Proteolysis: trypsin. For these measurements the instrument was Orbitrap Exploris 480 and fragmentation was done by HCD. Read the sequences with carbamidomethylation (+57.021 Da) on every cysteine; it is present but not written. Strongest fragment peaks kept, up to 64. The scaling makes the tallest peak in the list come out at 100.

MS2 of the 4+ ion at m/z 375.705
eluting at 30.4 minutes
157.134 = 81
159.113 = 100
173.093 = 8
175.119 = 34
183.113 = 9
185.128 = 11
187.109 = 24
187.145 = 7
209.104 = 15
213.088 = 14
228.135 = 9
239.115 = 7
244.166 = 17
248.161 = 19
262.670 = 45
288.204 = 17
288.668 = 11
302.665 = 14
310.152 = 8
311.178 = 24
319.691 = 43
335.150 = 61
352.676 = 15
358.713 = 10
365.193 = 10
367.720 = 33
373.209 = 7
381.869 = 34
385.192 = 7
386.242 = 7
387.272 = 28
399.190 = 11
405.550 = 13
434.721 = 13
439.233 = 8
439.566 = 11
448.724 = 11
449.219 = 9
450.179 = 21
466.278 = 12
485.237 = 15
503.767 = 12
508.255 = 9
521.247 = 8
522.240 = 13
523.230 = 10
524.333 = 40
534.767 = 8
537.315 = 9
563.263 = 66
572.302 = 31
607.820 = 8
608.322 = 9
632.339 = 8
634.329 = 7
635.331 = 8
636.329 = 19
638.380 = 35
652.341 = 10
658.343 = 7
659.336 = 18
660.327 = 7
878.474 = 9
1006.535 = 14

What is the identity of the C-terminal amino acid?
Lysine, K.

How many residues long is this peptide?
Its length is 13 residues.

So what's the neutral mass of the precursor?
The calculation (m/z − 1.00728) × 4 returns 1498.791 Da.

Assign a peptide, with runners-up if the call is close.
AITAHQDRPYVTK, confident

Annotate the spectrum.
248.161 -> y2+; 878.474 -> y7+; 1006.535 -> y8+; 503.767 -> y8++; 572.302 -> y9++; 381.869 -> y9+++; 607.820 -> y10++; 405.550 -> y10+++; 658.343 -> y11++; 439.233 -> y11+++; 185.128 -> b2+; 385.192 -> b10+++; 302.665 -> b6-H2O++; 157.134 -> a2+; 310.152 -> int. TAH; 439.566 -> y11+++ M+1; 608.322 -> y10++ M+1